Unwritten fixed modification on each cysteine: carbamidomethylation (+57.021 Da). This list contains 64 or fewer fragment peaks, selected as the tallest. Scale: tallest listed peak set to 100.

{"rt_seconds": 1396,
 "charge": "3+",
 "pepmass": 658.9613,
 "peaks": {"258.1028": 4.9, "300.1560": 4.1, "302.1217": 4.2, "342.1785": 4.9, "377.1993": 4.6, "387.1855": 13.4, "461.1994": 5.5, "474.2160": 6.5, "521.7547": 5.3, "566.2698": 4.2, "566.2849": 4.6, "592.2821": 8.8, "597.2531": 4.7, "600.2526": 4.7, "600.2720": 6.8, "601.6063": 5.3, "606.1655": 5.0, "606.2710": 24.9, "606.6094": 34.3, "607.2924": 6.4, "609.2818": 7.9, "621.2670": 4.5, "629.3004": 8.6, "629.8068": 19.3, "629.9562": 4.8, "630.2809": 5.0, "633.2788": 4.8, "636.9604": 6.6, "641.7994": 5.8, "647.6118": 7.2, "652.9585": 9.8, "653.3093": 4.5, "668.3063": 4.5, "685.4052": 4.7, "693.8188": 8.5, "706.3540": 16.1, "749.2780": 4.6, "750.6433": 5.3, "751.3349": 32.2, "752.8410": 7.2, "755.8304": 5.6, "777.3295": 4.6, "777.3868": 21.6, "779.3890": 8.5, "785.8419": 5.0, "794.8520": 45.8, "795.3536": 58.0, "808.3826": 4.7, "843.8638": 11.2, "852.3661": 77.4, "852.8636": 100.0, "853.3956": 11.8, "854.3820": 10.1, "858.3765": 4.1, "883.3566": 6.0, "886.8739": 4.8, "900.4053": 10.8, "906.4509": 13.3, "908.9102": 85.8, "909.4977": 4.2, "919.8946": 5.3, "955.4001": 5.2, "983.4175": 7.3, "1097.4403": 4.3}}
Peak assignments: 377.1993: y3+ +AMR, 607.2924: y5+ +TE, 706.3540: y6+ +V, 777.3868: y7+ +A, 521.7547: y9++ +HQ, 629.3004: y11++ +QS, 693.8188: y12++ +E, 751.3349: y13++ +D, 794.8520: y14++ +S, 852.3661: y15++ +D, 908.9102: y16++ +L, 606.2710: y16+++, 629.9562: y17+++ +A, 387.1855: b4+, 474.2160: b5+ +S, 785.8419: y14-H2O++, 843.8638: y15-NH3++, 900.4053: y16-NH3++, 652.9585: p-H2O+++, 300.1560: int. ALD, 606.6094: y16+++ 13C, 795.3536: y14++ 13C, 852.8636: y15++ 13C
What it could be:
- SALDSDEQSHQAVTEAMR - 99%
Mods: none
Molecular formula: C78H127N25O33S
Precursor mass error: -6.5 ppm
Explained intensity: 70%
Backbone bonds with an ion: 12 of 17
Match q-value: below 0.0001
Protein: Unconventional myosin-Ig (MYO1G, B0I1T2)
Measured neutral mass: 1973.862 Da
Residues whose order the peaks leave open: Q8-S9, H10-Q11, T14-E15, A16-R18

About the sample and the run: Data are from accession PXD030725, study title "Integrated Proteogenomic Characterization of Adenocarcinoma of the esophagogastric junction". Organism(s): Homo sapiens. The sample: material: esophagogastric junction tissue. Proteolytic enzyme: trypsin. Which instrument? autoflex.